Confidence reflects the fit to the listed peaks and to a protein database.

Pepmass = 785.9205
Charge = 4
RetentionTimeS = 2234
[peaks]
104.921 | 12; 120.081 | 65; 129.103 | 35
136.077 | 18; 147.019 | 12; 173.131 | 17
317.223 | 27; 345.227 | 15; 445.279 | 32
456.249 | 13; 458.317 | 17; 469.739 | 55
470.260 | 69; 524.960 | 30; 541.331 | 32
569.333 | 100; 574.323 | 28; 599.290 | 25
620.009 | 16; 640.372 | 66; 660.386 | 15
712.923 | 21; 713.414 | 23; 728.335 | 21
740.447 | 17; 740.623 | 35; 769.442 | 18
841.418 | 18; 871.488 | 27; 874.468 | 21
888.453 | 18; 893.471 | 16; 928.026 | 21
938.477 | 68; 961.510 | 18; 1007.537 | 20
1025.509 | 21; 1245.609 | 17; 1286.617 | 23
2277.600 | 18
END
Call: KVQITAQEKGDLIM[+15.9949]IGIGGFSPLEGFM[+15.9949]TK - good, 90%
Formula: C140H230N34O43S2
Mass error: +7.4 ppm
Explained intensity: 39%
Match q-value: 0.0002
Protein match: sulfate adenylyltransferase (sat, A0A4P6HMC6)
Precursor neutral mass: 3139.653 Da
Fragment ions:
  120.081 imm F
  129.103 y1-H2O
  469.739 y8 2+
  599.290 y5
  712.923 b13 2+
  728.335 y6
  841.418 y7
  871.488 b16 2+
  874.468 y8-CH4SO
  928.026 b17 2+
  938.477 y8
  961.510 y9-CH4SO
  1025.509 y9
  1286.617 y12

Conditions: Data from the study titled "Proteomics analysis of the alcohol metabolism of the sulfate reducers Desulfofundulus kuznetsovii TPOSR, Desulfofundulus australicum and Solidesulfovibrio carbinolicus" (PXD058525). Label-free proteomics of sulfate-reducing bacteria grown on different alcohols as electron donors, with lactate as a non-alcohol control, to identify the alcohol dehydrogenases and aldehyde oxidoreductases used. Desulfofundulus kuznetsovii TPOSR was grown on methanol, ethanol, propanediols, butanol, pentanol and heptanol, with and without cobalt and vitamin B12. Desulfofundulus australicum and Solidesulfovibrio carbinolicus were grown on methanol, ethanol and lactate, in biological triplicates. Enzyme: trypsin. Mass spectrometer: Orbitrap Exploris 480. Fragmentation method: HCD.